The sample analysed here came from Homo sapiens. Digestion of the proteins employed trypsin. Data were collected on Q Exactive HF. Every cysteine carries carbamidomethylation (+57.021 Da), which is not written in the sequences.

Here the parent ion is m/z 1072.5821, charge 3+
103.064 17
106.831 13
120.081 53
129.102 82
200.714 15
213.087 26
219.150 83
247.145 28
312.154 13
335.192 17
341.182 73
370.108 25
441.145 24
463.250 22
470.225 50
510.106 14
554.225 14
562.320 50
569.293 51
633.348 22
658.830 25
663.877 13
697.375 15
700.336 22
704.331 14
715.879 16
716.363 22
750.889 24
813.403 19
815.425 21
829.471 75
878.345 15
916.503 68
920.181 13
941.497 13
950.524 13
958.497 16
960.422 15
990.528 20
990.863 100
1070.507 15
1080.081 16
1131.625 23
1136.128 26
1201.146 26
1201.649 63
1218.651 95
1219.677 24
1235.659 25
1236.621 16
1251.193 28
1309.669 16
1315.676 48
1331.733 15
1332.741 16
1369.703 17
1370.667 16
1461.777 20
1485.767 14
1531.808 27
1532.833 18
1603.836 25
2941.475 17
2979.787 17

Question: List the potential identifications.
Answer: {"VFPDKEVMLDAALALAAEISSKSPVAVQSTK": "confident, 99%"}

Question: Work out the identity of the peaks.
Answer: 120.081 imm(F); 129.102 y1-H2O; 213.087 PD internal; 219.150 a2; 247.145 b2; 335.192 y3; 341.182 PDK internal; 463.250 y4; 470.225 PDKE internal; 562.320 y5; 569.293 PDKEV internal; 633.348 y6; 658.830 b12 2+; 716.363 b6; 750.889 b14 2+; 815.425 b7; 829.471 y8; 916.503 y9; 950.524 y19 2+; 990.528 b19-H2O 2+; 1131.625 y11; 1201.146 y24 2+; 1201.649 y12-NH3; 1218.651 y12; 1331.733 y13; 1332.741 y13 iso1; 1531.808 y15

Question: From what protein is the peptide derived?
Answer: Delta(3,5)-Delta(2,4)-dienoyl-CoA isomerase, mitochondrial (ECH1, Q13011), residues 246 to 276.

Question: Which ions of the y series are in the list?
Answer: y3, y4, y5, y6, y8, y9, y11, y12, y13, y15, y19 and y24.

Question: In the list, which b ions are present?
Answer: b2, b6, b7, b12 and b14.

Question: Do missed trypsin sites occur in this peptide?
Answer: The chain stayed uncut after K5 and K22, which makes 2.